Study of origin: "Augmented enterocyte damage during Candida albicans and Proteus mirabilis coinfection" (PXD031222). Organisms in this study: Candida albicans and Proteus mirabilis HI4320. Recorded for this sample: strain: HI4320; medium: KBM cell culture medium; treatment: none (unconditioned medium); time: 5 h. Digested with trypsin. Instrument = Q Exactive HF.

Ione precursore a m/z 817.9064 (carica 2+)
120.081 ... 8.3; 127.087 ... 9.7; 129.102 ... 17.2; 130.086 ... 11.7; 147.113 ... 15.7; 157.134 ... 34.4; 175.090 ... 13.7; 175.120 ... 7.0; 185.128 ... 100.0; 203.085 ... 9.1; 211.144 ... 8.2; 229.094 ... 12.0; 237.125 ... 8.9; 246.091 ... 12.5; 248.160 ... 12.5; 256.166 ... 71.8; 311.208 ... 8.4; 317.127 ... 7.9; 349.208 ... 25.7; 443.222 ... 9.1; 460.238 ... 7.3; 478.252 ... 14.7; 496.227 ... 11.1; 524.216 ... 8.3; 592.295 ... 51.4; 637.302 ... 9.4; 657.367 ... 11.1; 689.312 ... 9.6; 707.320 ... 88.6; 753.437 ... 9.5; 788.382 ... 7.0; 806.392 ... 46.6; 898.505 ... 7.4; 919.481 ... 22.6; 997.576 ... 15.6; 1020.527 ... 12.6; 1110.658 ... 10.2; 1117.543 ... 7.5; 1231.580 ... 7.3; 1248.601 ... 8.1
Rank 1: LAAMNNTLVN[Deamidated]NETTK - 0.90; LAAMNNTLVNN[Deamidated]ETTK - 0.10
Positional isomers that this scan does not fully resolve.
Modified residues: deamidation on N10 | Backbone bonds with an ion: 12 of 14 | Protein: Exported protein (PMI1297, B4EVY8) | Taxon: Proteus mirabilis
Ion assignments under the best match: y1+ (147.113), y2+ (248.160), y3+ (349.208), y4+ (478.252), y5+ (592.295), y6+ (707.320), y7+ (806.392), y8+ (919.481), y8++ (460.238), y9+ (1020.527), y11+ (1248.601), b2+ (185.128), b3+ (256.166), y1-H2O+ (129.102), y1-NH3+ (130.086), y6-H2O+ (689.312), y7-H2O+ (788.382), y10-NH3+ (1117.543), y11-NH3+ (1231.580), a2+ (157.134), internal-AM-CO (175.090), internal-AM (203.085), internal-NN (229.094), internal-MN (246.091), internal-AMN (317.127), internal-NNTL (443.222)